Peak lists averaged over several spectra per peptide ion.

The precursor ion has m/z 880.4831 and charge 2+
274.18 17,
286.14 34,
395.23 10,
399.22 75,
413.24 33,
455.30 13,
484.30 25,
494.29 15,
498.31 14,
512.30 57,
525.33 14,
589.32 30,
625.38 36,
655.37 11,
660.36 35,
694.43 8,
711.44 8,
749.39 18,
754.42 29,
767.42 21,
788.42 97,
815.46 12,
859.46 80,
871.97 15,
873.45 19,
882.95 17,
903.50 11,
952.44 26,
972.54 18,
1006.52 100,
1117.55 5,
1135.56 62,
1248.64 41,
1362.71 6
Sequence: VADLLLEFAQADTVVR
Estimated confidence: 0.99
Close rivals: n/a
Formula: C79H130N20O25 | Explained intensity: 78% | Order not fixed by the main ion series: V1-D3, D12-V14, V15-R16
Annotation: y2 = 274.18, y5 = 589.32, y6 = 660.36, y7 = 788.42, y8 = 859.46, y9 = 1006.52, y10 = 1135.56, y11 = 1248.64, b3 = 286.14, b4 = 399.22, b5 = 512.30, b6 = 625.38, b7 = 754.42, y10-H2O = 1117.55, b5-H2O = 494.29, a5 = 484.30, prec-NH3++ = 871.97, int ADLL = 413.24

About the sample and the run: Origin (species): Zea mays. Fragmented using CID.